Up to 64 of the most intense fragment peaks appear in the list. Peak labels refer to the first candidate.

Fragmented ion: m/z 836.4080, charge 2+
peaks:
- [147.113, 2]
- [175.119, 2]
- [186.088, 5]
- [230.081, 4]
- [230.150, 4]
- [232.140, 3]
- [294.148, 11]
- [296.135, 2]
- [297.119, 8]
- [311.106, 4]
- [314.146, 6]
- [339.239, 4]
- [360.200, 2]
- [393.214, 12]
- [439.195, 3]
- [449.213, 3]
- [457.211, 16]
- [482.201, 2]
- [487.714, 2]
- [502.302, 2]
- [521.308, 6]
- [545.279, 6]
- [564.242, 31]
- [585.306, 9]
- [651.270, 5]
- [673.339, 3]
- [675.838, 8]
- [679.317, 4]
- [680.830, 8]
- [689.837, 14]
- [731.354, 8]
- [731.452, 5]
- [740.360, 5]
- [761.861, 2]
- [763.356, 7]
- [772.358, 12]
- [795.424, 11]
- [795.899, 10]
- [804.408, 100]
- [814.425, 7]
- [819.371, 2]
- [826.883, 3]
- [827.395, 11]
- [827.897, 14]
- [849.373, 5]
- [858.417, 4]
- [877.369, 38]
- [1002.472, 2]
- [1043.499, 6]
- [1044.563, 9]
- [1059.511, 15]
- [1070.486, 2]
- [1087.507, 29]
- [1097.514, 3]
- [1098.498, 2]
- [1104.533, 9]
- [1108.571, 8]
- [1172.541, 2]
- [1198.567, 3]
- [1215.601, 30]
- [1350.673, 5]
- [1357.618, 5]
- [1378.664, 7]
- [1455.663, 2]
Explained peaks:
- y1, 147.113
- y2-CH4SO, 230.150
- y2, 294.148
- internal YM[Oxidation], 311.106
- internal PIK, 339.239
- y3-CH4SO, 393.214
- b3, 449.213
- y3, 457.211
- b8^2+, 487.714
- internal PIKY, 502.302
- y4-CH4SO, 521.308
- b4, 564.242
- y4, 585.306
- b5, 651.270
- b11-H2O^2+, 680.830
- b11^2+, 689.837
- b12^2+, 763.356
- p-CH4SO^2+, 804.408
- p-H2O^2+, 827.395
- p-NH3^2+, 827.897
- a7, 849.373
- b7, 877.369
- a9, 1059.511
- b9-NH3, 1070.486
- b9, 1087.507
- y9, 1108.571
- b10-NH3, 1198.567
- b10, 1215.601
- a11, 1350.673
- b11, 1378.664
Possible identities:
  RYEDSPEPIKYM[Oxidation]K (0.99)
Elemental formula: C74H114N18O24S | Precursor error: +2.4 ppm | Backbone bonds with an ion: 9 of 12 | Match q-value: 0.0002

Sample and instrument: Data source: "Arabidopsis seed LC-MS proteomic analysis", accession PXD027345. Species of origin: Arabidopsis thaliana. Sample details: strain: Columbia-0; material: germinating seeds; genotype: wild type; extract: total protein, chloroform/methanol precipitation, tryptic digest. Proteolytic enzyme: trypsin. Mass spectrometer Q Exactive HF, fragmentation HCD.